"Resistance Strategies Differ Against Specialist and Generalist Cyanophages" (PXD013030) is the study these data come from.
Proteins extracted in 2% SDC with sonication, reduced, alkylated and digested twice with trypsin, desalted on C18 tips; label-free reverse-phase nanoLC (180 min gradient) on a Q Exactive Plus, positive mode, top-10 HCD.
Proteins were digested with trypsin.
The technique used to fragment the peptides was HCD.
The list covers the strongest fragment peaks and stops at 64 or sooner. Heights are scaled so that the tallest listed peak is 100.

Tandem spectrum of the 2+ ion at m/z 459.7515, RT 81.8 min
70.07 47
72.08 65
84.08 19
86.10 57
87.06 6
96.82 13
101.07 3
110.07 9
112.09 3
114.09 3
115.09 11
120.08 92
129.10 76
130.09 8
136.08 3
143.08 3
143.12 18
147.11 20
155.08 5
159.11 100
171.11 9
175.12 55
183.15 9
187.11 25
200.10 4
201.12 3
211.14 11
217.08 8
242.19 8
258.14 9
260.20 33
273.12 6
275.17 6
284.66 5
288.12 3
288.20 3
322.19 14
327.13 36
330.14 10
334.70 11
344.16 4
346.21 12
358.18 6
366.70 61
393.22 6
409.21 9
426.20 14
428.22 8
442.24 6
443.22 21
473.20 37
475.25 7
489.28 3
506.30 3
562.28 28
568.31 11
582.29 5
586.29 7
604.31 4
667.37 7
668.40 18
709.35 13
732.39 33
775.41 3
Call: SVPLM[Oxidation]DIK
Conf.: 90%
Mods: oxidation on M5 | Elemental formula: C40H71N9O13S | Error: -0.8 ppm | Bond coverage: 3 of 7 | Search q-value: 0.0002 | Order taken from the database: S1-V2, P3-D6
Identified fragments: imm. P (70.07), imm. V (72.08), imm. K-NH3 (84.08), imm. L/I (86.10), y1-H2O (129.10), y1-NH3 (130.09), y1 (147.11), a2 (159.11), b2 (187.11), y2 (260.20), y6-CH4SO 2+ (334.70), int(PLM[Oxidation]) (358.18), y6 2+ (366.70), int(PLM[Oxidation]D) (473.20), int(PLM[Oxidation]DI) (586.29), y6-CH4SO (668.40), y6 (732.39)
Apparently also in the isolation window: IKPGGDVFSEAQK (3+, m/z 459.24): b2 (242.19), y2 (275.17), y3 (346.21), y4 (475.25), y5 (562.28), b6 (568.31), b7 (667.37), y6 (709.35)